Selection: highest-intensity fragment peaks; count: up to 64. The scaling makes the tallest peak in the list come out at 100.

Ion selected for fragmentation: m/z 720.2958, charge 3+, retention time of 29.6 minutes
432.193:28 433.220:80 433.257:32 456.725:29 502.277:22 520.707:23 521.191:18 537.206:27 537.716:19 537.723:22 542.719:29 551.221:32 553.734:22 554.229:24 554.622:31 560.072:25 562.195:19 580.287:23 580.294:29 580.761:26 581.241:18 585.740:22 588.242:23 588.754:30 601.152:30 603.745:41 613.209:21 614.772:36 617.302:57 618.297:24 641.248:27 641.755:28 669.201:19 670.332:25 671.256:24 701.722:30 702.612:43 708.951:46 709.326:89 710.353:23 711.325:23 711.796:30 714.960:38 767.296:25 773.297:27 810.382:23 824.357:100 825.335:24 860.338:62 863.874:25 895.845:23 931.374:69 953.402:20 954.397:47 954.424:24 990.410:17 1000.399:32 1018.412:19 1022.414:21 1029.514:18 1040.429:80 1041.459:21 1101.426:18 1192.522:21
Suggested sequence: RFPTDY(ph)ASTSEDEFGSNR 99%
Formula: C88H128N25O37P; Calculated monoisotopic mass: 2157.8641 Da; Precursor error: +0.7 ppm; Explained intensity: 41%; Backbone bonds with an ion: 11 of 17; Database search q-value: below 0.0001; From protein: Centrosomal protein of 170 kDa (CEP170, Q5SW79); Protein positions: 1232-1249
Identified fragments: 433.220: y4, 502.277: b4, 521.191: internal EDEF, 551.221: b9-H2O²⁺, 580.287: y5, 603.745: b10²⁺, 617.302: b5, 641.755: y12-NH3²⁺, 709.326: y6, 824.357: y7, 860.338: b6, 931.374: b7, 953.402: y8, 990.410: a8, 1000.399: b8-H2O, 1018.412: b8, 1022.414: y9-H2O, 1040.429: y9, 1101.426: b9-H2O

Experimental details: The specimen is from Homo sapiens. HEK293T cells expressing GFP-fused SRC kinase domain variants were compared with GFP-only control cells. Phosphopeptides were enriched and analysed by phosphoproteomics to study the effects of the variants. Sample conditions: strain: HEK293T; material: cell lysate; extract: TiO2 phosphopeptide enrichment. Enzymatic digestion was performed using trypsin.